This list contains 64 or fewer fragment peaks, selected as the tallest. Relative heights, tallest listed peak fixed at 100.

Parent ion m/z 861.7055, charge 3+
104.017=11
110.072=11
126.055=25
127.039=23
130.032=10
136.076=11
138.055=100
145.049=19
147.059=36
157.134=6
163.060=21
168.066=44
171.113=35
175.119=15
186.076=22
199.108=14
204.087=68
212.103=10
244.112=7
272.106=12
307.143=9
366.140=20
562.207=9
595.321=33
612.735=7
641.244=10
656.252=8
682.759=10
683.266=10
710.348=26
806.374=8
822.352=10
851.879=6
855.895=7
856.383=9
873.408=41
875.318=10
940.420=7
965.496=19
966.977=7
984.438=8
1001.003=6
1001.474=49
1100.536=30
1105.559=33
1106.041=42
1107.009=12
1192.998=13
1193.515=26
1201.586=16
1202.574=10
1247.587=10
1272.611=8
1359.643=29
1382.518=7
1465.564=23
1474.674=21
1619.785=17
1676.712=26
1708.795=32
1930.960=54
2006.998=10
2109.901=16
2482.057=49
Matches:
1) TPC(pam)TDDGNPHDSATVQYDFTTAR (0.70)
Measured neutral mass: 2582.095 Da
Explained peaks: imm. H 110.072, imm. Y 136.076, a2 171.113, y1 175.119, b2 199.108, int(NP) 212.103, int(PC(pam)-CO) 244.112, int(PC(pam)) 272.106, y5 595.321, b11 2+ 612.735, b12 2+ 656.252, b13-H2O 2+ 682.759, b13-NH3 2+ 683.266, y6 710.348, y14 2+ 806.374, y7-NH3 856.383, y7 873.408, b8 875.318, y17 2+ 940.420, y8-NH3 984.438, y8 1001.474, y9 1100.536, y21 2+ 1192.998, y10 1201.586, y11 1272.611, y12 1359.643, b13 1382.518, b14-H2O 1465.564, y13 1474.674, y15 1708.795, y19 2109.901, y22 2482.057

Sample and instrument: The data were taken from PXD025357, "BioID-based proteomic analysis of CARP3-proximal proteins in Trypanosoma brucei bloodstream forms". The sample was sourced from Trypanosoma brucei. Experimental condition: material: cells; time: bloodstream form. The protease used was trypsin. MS instrument: Q Exactive. The software merged each recognised isotope cluster into one peak at charge 1.